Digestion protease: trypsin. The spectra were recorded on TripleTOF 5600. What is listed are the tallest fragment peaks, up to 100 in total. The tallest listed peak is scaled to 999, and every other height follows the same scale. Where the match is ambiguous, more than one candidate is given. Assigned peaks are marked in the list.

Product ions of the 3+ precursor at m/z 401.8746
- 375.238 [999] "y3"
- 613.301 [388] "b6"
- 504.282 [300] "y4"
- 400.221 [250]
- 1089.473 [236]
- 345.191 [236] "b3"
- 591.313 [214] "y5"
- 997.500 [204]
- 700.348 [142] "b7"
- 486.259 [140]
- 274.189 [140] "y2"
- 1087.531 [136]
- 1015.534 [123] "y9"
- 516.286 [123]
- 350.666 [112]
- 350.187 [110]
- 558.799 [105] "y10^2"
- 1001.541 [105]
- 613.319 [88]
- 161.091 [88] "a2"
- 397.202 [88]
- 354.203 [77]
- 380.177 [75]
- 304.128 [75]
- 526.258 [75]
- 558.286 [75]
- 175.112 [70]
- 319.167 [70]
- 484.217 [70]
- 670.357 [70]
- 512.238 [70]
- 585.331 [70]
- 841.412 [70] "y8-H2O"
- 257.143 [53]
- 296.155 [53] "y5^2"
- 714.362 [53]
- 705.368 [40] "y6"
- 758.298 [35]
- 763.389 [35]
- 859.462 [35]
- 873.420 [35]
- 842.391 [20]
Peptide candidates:
  STRPGNSETVR, firm, 99%
Modified residues: none; Chemical formula: C47H82N18O19; Monoisotopic mass: 1202.6004 Da; Explained intensity: 52%; Observed mass: 1202.602 Da; Residues whose order the peaks leave open: P4-G5, V10-R11